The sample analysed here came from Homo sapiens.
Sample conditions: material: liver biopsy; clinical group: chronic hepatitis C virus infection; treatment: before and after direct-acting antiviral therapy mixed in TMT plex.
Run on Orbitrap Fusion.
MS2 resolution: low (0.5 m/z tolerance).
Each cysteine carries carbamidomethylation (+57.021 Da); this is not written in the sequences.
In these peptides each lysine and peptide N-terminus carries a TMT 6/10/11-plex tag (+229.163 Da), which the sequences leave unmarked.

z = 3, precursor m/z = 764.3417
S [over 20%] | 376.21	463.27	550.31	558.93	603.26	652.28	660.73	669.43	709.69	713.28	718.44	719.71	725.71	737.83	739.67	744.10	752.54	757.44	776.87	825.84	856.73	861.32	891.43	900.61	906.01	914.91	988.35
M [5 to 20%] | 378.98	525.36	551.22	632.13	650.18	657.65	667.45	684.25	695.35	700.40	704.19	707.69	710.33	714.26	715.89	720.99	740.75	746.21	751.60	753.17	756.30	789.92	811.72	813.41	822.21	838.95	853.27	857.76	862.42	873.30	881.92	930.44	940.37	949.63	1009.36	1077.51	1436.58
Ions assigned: y1 +K 376.21, y2 +S 463.27, y3 +S 550.31, y4 +Y 713.28, y5 +C 873.30, y6 +D 988.35, y7^2+ +Q 558.93, y8^2+ +F 632.13, y9^2+ +S(ph) 715.89, b5 861.32, b8^2+ +S(ph)FQ 652.28, b9^2+ +D 709.69, b10^2+ +C 789.92, b12^2+ +YS 914.91, y4-H2O 695.35, b6-H3PO4 930.44, b8-H3PO4^2+ 603.26, b9-H3PO4^2+ 660.73, b11-H3PO4^2+ 822.21, b12-H2O^2+ 906.01, y3 13C 551.22, y4 13C 714.26, b5 13C 862.42
Proposed peptide: EM(ox)QNLS(ph)FQDCYSSK 0.99
Chemical formula: C88[13C]8H150N21[15N]2O35PS2 | Monoisotopic mass: 2290.0053 Da | Precursor mass error: -0.9 ppm | Cleavages seen: 9 of 13 | Protein: Enoyl-CoA hydratase, mitochondrial (ECHS1, P30084) | Position in protein: 102-115 | Protein's organism: Homo sapiens | Order not shown by the fragments: E1-L5